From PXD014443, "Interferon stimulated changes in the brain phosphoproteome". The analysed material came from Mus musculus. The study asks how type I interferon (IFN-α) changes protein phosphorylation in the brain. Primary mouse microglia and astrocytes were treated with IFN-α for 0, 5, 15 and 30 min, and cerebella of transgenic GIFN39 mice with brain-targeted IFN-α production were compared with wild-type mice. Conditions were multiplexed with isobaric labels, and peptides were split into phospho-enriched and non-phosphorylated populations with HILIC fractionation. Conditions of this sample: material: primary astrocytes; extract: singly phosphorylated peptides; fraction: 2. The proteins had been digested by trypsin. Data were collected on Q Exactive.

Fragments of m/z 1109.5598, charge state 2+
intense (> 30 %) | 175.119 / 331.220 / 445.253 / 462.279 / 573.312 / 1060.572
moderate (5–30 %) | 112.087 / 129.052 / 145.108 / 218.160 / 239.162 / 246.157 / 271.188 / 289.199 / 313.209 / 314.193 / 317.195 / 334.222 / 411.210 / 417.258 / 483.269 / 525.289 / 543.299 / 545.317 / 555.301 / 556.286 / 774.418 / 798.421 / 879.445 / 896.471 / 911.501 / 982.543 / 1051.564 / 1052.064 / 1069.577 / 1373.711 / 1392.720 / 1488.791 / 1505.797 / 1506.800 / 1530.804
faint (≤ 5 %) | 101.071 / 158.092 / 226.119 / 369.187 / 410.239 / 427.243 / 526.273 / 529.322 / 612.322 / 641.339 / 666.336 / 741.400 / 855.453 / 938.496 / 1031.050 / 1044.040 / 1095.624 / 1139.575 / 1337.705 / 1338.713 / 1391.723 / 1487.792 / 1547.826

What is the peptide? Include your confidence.
(+144.10)-TAQQPAGLALENVAS(+79.97)PDRR 99%

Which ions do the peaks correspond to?
573.312,b4
445.253,b3
175.119,y1
331.220,y2
1060.572,parent-98^2+
246.157,b1
417.258,a3
317.195,b2
545.317,a4
313.209,y2-18
218.160,a1
145.108,tag ion
555.301,b4-18
112.087,imm(R-17)
525.289,y4-18
798.421,b7
982.543,b9
911.501,b8
543.299,y4
289.199,a2
896.471,y8-98
314.193,y2-17
556.286,b4-17
774.418,y15-98^2+
741.400,b6
1095.624,b10
1547.826,y15-98
427.243,b3-18
1338.713,b12
369.187,internal PDR
101.071,imm(Q)
612.322,y5-98
226.119,internal QP
410.239,internal PAGLA
158.092,y1-17
526.273,y4-17